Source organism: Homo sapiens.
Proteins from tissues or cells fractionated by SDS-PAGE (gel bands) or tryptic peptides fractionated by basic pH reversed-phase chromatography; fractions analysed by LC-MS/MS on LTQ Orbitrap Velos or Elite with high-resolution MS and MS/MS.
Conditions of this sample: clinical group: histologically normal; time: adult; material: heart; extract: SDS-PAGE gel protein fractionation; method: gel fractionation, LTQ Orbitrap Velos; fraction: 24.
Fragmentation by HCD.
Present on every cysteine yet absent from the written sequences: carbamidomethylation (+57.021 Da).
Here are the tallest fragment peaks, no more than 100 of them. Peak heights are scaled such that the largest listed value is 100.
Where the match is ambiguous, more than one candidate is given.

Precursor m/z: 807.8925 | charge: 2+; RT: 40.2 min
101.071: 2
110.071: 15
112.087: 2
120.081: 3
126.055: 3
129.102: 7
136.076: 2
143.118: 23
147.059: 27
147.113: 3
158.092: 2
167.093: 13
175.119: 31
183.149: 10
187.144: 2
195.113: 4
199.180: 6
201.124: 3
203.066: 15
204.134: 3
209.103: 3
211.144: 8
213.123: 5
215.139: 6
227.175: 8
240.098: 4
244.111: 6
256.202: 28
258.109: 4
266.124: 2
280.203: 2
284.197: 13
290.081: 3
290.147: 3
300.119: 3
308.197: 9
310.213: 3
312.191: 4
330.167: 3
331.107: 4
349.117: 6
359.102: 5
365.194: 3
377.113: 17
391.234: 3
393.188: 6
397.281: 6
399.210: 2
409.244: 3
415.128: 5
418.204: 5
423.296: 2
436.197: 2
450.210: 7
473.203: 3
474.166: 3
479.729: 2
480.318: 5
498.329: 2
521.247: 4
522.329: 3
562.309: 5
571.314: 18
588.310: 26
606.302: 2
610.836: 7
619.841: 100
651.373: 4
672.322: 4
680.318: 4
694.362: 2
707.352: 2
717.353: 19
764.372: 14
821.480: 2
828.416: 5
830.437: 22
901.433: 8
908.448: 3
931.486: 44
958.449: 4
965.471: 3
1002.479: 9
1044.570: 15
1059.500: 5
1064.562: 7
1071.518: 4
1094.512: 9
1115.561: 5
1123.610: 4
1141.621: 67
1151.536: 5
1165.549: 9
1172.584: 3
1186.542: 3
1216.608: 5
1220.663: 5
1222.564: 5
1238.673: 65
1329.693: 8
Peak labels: 175.119 = y1, 290.147 = y2, 418.204 = y3, 588.310 = y5, 717.353 = y6, 830.437 = y7, 931.486 = y8, 1044.570 = y9, 1141.621 = y10, 571.314 = y10 2+, 1238.673 = y11, 619.841 = y11 2+, 377.113 = b3, 474.166 = b4, 158.092 = y1-NH3, 1123.610 = y10-H2O, 562.309 = y10-H2O 2+, 1220.663 = y11-H2O, 610.836 = y11-H2O 2+, 359.102 = b3-H2O, 349.117 = a3, 183.149 = internal PL-CO, 187.144 = internal LT-CO, 195.113 = internal PP, 211.144 = internal PL, 215.139 = internal LT, 308.197 = internal PPL, 312.191 = internal PLT, 409.244 = internal PPLT, 522.329 = internal PPLTL, 651.373 = internal PPLTLE, 101.071 = immonium Q, 112.087 = immonium R-NH3
What it could be:
1. (carb)-SDMPPLTLEGIQDR (0.99)
Modifications: carbamylation on the N-terminus
Observed mass: 1613.770 Da